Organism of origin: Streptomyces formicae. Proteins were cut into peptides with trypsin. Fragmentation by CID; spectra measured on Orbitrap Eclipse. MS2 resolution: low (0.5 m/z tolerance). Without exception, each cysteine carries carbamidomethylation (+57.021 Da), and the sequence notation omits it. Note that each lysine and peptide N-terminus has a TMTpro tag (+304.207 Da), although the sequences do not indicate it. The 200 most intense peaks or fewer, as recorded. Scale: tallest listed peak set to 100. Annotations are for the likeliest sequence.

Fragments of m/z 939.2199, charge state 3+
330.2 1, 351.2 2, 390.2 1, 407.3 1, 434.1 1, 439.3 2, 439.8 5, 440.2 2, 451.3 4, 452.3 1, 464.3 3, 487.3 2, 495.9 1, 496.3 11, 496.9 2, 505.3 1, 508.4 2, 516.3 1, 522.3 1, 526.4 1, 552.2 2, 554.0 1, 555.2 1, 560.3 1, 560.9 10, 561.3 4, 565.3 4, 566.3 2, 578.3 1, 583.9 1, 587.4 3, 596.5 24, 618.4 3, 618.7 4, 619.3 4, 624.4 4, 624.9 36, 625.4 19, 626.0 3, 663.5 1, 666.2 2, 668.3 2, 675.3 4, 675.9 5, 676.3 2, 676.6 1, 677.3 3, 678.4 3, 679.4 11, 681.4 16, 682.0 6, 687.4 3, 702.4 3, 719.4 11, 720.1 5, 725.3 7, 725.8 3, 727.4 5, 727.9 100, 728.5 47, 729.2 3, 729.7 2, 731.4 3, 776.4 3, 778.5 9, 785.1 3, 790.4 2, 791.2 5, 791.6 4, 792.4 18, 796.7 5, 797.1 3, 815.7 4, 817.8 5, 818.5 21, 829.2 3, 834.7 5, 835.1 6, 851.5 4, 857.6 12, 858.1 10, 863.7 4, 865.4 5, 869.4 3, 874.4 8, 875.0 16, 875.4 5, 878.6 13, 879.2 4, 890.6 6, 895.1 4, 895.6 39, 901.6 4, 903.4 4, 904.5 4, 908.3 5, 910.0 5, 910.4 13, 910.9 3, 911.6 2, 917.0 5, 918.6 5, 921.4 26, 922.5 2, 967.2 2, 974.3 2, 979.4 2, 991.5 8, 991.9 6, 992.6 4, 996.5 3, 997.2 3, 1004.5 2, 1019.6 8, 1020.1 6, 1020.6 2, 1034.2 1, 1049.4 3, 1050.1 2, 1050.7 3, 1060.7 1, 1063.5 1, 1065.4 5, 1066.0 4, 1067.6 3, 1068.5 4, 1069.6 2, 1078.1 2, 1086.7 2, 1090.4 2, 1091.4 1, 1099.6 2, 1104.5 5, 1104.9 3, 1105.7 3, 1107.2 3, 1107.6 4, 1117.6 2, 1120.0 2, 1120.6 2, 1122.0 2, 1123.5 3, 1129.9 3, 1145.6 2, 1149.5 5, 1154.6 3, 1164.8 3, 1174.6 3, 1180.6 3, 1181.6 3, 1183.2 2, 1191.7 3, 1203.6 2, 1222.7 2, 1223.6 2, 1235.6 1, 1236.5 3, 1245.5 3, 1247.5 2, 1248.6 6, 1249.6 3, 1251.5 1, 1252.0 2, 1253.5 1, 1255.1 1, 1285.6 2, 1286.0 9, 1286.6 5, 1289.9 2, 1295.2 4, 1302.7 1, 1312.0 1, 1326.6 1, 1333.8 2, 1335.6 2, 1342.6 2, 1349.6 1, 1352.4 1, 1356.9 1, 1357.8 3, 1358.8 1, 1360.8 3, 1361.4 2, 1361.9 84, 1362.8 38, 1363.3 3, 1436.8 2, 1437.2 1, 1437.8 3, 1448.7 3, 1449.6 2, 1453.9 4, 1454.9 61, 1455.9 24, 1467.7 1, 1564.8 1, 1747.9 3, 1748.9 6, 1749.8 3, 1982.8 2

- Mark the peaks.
  y1+ +K 451.3
y3+ +GG 565.3
y5+ +VN 778.5
y11+ 1357.8
y12+ +P 1454.9
y12++ 727.9
b3+ +LAE 618.4
b4+ +L 731.4
b5+ +F 878.6
b7++ +LE 560.9
b8+ +A 1191.7
b8++ 596.5
b9++ +G 624.9
b10+ +L 1361.9
b10++ 681.4
b17++ 1019.6
y7++ or b6++ 496.3
y4+ or y11++ 679.4
y12-NH3++ or y12-H2O++ 719.4
y1+ iso1 452.3
y3+ iso1 566.3
y11+ iso1 1358.8
b10+ iso1 1362.8
y12+ iso1 1455.9

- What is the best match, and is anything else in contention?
  LAELFLEAGLPPGVLNVVNGGK, probability 0.99